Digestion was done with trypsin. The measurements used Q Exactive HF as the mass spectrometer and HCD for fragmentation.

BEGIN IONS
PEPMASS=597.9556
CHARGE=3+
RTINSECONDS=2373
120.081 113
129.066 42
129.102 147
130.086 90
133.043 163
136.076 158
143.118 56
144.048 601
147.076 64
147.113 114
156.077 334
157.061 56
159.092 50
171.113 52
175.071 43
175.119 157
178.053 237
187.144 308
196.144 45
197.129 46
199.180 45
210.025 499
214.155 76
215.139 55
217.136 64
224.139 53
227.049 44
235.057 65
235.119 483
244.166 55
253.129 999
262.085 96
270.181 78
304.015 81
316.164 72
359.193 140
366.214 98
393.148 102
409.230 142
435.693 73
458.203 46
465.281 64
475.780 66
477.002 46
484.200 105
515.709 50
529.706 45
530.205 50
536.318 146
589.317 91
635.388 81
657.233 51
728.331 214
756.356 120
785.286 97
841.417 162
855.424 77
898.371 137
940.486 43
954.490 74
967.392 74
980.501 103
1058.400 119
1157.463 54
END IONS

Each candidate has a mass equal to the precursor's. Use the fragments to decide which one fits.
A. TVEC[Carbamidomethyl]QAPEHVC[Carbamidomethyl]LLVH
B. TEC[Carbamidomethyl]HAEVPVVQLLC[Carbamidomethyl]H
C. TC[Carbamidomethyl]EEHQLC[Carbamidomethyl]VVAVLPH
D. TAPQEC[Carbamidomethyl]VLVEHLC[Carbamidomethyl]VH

Candidate C.

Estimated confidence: firm
Annotation: 253.129 y2 | 235.119 y2-H2O | 156.077 y1 | 133.043 imm C(cam) | 536.318 y5 | 898.371 b7 | 1058.400 b8 | 393.148 b6^2+ | 366.214 y3 | 785.286 b6 | 262.085 b2 | 635.388 y6 | 270.181 VVA internal | 465.281 y4 | 1157.463 b9 | 657.233 b5 | 530.205 b8^2+ 13C | 529.706 b8^2+